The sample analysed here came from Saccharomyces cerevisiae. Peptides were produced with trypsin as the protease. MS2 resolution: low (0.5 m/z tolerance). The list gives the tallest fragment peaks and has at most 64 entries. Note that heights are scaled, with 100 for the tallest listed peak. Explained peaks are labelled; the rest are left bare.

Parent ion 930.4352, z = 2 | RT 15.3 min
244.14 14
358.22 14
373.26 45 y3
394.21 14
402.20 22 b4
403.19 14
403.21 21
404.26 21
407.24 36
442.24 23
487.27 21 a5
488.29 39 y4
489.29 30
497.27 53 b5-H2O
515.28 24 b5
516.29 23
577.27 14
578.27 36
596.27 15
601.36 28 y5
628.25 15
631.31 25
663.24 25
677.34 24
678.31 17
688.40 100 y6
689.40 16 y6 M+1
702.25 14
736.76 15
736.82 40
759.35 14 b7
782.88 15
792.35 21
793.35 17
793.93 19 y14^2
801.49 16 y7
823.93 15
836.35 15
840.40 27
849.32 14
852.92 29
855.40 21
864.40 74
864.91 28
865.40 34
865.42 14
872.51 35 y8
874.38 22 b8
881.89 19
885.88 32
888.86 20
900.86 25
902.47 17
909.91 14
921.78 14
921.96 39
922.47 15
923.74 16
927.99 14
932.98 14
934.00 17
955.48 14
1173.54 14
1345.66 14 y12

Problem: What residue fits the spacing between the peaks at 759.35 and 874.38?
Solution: The gap amounts to 115.03; the matching residue is aspartate (D) at residue mass 115.03.

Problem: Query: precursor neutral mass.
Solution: 1858.856 Da, calculated as (m/z − 1.00728) × 2.

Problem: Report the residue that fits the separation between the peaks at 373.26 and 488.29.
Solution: Spacing 115.03 -> aspartate (D), residue mass 115.03.

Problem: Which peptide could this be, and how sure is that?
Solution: GDTQIDEDNAISLDPTR
Match confidence: 99%
Could also be: none

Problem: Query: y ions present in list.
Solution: y3, y4, y5, y6, y7, y8, y12 and y14.

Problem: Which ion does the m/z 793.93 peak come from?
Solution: Peak at m/z 793.93, assigned y14^2: the last 14 residues (QIDEDNAISLDPTR), charge 2+.

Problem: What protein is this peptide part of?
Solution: Putative cation exchanger YDL206W (YDL206W, Q12424), residues 256 to 272.